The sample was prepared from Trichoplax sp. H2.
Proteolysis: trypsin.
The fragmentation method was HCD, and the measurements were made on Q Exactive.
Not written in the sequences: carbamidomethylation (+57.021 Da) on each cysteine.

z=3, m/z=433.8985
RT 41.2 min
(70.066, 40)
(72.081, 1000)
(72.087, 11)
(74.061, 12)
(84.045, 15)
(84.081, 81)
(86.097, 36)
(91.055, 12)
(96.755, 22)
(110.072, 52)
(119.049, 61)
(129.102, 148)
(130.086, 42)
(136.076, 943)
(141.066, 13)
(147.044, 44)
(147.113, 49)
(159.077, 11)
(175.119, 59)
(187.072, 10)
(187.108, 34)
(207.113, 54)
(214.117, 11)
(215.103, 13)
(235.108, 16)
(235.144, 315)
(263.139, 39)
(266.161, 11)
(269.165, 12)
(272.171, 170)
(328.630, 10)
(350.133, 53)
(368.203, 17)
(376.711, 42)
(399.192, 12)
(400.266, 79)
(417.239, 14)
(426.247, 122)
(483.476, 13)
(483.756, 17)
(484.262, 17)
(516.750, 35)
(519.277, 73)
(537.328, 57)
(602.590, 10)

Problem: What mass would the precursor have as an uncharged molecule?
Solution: First m/z − 1.00728, then × 3: 1298.674 Da.

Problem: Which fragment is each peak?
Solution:
72.081	imm V
136.076	imm Y
235.144	a2+
272.171	y2+
426.247	y7++
84.081	imm K-NH3
400.266	y3+
519.277	y9++
175.119	y1+
537.328	y4+
207.113	int. YA-CO
350.133	int. YAD
110.072	imm H
376.711	y6++
70.066	imm P
263.139	b2+
187.108	int. DV-CO
484.262	y8++ 13C
483.756	y8++
368.203	y6-NH3++
235.108	int. YA
417.239	y7-H2O++
215.103	int. DV
269.165	y4++
74.061	imm T
214.117	int. VN
266.161	int. HK
159.077	int. AD-CO
187.072	int. AD

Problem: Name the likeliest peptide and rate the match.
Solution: {"VYADVNTHKPR": "99%"}

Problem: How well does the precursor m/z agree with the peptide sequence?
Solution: The expected m/z is 433.8983, making the error +0.4 ppm.

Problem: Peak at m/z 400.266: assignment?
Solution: That peak, m/z 400.266, is y3+: the last 3 residues (KPR), charge 1+.

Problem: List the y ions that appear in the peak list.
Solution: y1, y2, y3, y4, y6, y7, y8 and y9.